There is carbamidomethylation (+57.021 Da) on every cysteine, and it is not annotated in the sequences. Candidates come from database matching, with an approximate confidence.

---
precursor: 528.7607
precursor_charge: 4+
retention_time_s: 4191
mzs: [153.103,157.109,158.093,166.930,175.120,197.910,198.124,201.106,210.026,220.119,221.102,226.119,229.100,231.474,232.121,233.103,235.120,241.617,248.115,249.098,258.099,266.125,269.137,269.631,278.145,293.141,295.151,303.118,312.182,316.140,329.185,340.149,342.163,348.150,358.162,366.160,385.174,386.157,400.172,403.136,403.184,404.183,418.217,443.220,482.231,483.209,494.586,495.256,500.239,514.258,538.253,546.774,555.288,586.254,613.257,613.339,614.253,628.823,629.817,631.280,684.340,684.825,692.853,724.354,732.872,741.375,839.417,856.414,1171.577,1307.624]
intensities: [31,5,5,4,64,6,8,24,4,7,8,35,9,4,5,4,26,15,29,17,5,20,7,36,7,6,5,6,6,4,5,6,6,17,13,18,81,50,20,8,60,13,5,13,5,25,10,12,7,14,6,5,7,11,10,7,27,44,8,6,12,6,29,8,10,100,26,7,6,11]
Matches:
  QHHPMPQFNRPEVAMHR | very strong, 99%
Mods: none
Elemental formula: C91H138N32O23S2
Bonds covered: 12 of 16
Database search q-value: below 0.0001
Source protein: Uncharacterized protein (LtaPh_2719700, A0A640KKQ5)
Protein positions: 1191-1207
Species: Leishmania tarentolae
Fragment matches:
157.109  y1-H2O
158.093  y1-NH3
175.120  y1
198.124  int PQ-CO
201.106  int PM-CO
226.119  int PQ
229.100  int PM
235.120  int HP
241.617  b4-H2O++
248.115  b2-H2O
249.098  b2-NH3
266.125  b2
295.151  y2-NH3
312.182  y2
316.140  b5++
366.160  int HPM
385.174  b3-H2O
386.157  b3-NH3
403.184  b3
443.220  y3
482.231  b4-H2O
483.209  b4-NH3
494.586  y12+++
500.239  b4
514.258  y4
546.774  y9-NH3++
555.288  y9++
614.253  b5-NH3
628.823  y10++
631.280  b5
684.340  y11-NH3++
692.853  y11++
724.354  y6-H2O
732.872  y12-NH3++
741.375  y12++
839.417  y7

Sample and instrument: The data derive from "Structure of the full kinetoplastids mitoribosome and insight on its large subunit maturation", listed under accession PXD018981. Species in the dataset: Leishmania tarentolae and Trypanosoma cruzi cruzi. Cryo-EM study of mitoribosomes purified from the kinetoplastid parasites Leishmania tarentolae and Trypanosoma cruzi. Proteomics of the purified mitoribosome samples identifies their protein composition. The two species are analysed separately, without a treatment comparison. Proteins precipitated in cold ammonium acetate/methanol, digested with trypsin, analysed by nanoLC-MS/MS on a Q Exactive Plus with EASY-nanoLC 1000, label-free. Cleaved with trypsin.